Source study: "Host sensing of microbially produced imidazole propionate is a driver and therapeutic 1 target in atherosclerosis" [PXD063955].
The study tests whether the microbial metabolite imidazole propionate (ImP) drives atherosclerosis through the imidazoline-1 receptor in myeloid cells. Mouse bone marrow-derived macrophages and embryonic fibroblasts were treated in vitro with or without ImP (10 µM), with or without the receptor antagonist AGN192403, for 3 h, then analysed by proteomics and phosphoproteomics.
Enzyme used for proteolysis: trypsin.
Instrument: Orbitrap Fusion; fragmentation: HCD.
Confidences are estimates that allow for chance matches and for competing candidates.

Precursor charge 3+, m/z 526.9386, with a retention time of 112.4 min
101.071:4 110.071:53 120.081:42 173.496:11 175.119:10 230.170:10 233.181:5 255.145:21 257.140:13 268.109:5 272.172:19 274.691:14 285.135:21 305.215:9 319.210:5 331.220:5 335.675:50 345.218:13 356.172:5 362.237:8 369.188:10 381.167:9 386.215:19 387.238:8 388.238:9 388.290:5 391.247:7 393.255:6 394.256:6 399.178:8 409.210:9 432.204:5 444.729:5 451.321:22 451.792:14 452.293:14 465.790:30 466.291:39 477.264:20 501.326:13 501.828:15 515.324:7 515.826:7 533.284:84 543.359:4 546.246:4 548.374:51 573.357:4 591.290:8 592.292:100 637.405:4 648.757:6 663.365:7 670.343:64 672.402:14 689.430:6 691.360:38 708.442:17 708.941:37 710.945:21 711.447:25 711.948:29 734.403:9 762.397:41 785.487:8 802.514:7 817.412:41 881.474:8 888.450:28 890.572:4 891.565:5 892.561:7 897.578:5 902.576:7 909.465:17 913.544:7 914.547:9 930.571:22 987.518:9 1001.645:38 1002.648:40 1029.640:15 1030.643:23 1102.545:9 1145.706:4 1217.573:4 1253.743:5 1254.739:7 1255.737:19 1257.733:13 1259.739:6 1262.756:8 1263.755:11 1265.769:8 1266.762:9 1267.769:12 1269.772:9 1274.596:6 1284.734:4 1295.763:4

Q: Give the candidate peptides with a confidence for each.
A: (+304.21)-GN(+0.98)DVAFHFNPR 99%

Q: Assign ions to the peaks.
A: 175.119 [y1]; 272.172 [y2]; 386.215 [y3]; 533.284 [y4]; 670.343 [y5]; 335.675 [y5^2]; 817.412 [y6]; 409.210 [y6^2]; 888.450 [y7]; 444.729 [y7^2]; 987.518 [y8]; 1102.545 [y9]; 1217.573 [y10]; 362.237 [b1]; 477.264 [b2]; 592.292 [b3]; 691.360 [b4]; 762.397 [b5]; 909.465 [b6]; 255.145 [y2-NH3]; 369.188 [y3-NH3]; 663.365 [a4]; 734.403 [a5]; 881.474 [a6]; 257.140 [internal-FH-CO]; 285.135 [internal-FH]; 356.172 [internal-AFH]; 399.178 [internal-HFN]; 432.204 [internal-FHF]; 546.246 [internal-FHFN]; 110.071 [immonium H]; 120.081 [immonium F]; 305.215 [cleaved tag]

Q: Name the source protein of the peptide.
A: Galectin-3 (Lgals3, P16110), residues 166 to 176.

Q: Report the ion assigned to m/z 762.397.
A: The peak at m/z 762.397 comes from b5, that is, the first 5 residues (GNDVA), charge 1+.

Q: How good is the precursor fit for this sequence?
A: Theoretical m/z 526.9377; mass error +1.8 ppm.